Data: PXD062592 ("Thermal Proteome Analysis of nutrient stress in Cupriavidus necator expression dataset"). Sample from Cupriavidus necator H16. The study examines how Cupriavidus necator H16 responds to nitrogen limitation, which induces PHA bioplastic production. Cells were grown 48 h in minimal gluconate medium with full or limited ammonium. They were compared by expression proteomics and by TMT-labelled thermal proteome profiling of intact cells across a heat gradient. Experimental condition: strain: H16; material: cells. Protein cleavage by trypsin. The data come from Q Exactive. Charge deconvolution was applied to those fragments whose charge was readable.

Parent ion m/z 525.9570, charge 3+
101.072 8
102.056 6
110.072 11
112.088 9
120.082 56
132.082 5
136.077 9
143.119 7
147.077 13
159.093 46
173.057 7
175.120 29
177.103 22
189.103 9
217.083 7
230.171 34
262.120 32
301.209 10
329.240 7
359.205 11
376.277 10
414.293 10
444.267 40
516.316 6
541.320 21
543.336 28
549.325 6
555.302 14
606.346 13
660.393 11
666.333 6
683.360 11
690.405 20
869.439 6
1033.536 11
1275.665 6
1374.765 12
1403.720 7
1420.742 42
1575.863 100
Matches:
  (+229.16)-ALEFWQGRPSR	very strong
Modified residues: a TMT 6/10/11-plex tag on the N-terminus | Chemical formula: C69[13C]4H111N20[15N]O18 | Error: -1.8 ppm | Explained intensity: 58% | Bond coverage: 6 of 10 | Taxon: Cupriavidus necator | Termini: one end was not made by the enzyme | Order not fixed by the main ion series: W5-R8, P9-S10
Assignments: 175.120 (y1 +R), 359.205 (y3 +PS), 1033.536 (y8), 1275.665 (y10 +LE), 301.209 (b1 +(+229.16)-A), 414.293 (b2 +L), 543.336 (b3 +E), 690.405 (b4 +F), 555.302 (y5-NH3), 683.360 (y6-NH3), 869.439 (y7-NH3), 1575.863 (parent), 101.072 (imm. Q), 102.056 (imm. E), 112.088 (imm. R-NH3), 120.082 (imm. F), 159.093 (imm. W), 230.171 (cleaved tag)